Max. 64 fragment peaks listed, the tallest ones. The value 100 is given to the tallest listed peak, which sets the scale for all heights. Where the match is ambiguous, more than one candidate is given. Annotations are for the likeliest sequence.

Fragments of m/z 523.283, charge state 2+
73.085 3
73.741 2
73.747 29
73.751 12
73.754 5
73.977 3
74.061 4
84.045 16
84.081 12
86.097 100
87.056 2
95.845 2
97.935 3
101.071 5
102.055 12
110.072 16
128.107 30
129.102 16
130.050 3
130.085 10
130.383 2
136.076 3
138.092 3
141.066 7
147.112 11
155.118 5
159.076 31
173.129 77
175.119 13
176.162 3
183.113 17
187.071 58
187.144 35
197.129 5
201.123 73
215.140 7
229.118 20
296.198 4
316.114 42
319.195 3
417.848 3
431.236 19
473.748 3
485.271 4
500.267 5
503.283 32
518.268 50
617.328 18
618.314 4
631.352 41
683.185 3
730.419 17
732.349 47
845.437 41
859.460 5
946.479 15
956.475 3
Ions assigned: y1 = 147.112, y3 = 319.195, y5 = 503.283, y6 = 617.328, y7 = 732.349, y8 = 845.437, y9 = 946.479, y9^2 = 473.748, b2 = 201.123, y1-H2O = 129.102, y1-NH3 = 130.085, y5-H2O = 485.271, b2-H2O = 183.113, b3-H2O = 296.198, a2 = 173.129, int TI-CO = 187.144, int TI-H2O = 197.129, int TI = 215.140, int ID = 229.118, imm. T = 74.061, imm. K-NH3 = 84.081, imm. L/I = 86.097, imm. N = 87.056
Peptide: VTIDNPSTAK
Conf.: 90%
Molecular formula: C44H76N12O17; Calculated mass: 1044.5451 Da; Intensity explained: 55%; Cleavages seen: 7 of 9; Protein: Neuroglian (NEMVEDRAFT_v1g240518, A7RT95); Position in protein: 846-855; Protein's organism: Nematostella vectensis

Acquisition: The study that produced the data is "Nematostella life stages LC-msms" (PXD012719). The sample was sourced from Nematostella vectensis. Enzyme used for proteolysis: trypsin. The instrument was Q Exactive, and the fragmentation method was HCD.